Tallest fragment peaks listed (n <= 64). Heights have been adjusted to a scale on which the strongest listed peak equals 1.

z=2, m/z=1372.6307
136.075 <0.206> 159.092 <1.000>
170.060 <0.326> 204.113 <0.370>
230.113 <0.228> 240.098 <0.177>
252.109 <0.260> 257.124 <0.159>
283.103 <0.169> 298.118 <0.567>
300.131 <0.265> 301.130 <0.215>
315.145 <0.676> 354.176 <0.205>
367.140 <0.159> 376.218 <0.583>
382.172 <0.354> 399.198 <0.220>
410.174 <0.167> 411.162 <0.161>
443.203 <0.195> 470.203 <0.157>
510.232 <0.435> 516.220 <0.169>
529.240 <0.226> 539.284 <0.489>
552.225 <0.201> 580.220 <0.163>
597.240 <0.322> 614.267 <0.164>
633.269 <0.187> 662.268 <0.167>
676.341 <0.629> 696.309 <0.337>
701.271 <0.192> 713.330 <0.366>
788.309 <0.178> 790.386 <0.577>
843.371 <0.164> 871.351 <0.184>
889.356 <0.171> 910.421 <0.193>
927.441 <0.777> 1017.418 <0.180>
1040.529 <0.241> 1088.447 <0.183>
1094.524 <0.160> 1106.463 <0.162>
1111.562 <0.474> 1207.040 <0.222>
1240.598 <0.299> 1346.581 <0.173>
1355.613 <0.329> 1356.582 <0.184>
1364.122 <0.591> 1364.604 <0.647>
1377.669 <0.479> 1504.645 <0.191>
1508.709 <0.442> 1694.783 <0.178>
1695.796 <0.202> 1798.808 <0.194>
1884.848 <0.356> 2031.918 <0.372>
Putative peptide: WQQGNVFSCSVMHEALHNHYTQK
Probability correct: 0.99
Modified residues: none
Formula: C120H174N36O35S2
Calculated monoisotopic mass: 2743.2384 Da
Mass error: +3.1 ppm
Bond coverage: 15 of 22
Neutral mass: 2743.247 Da
Order not fixed by the main ion series: W1-Q2, G4-N5, S8-V11, T21-K23
Fragment annotation:
376.218: y3
539.284: y4
676.341: y5
790.386: y6
927.441: y7
1040.529: y8
1111.562: y9
1240.598: y10
1377.669: y11
1508.709: y12
1884.848: y16
2031.918: y17
315.145: b2
443.203: b3
614.267: b5
713.330: b6
1504.645: b13
910.421: y7-NH3
1207.040: y21-NH3 2+
298.118: b2-NH3
597.240: b5-NH3
696.309: b6-NH3
843.371: b7-NH3
1364.122: prec-NH3 2+
230.113: int. TQ
252.109: int. HN
257.124: int. QQ
300.131: int. QGN
301.130: int. HY
399.198: int. QGNV
516.220: int. NHYT
136.075: immonium Y
159.092: immonium W

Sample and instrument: The sample analysed here came from Homo sapiens. Sample conditions: material: cord blood serum; clinical group: HLA-conferred type 1 diabetes risk; time: birth. The sample was digested using trypsin. The fragmentation method was HCD, and the measurements were made on Q Exactive HF.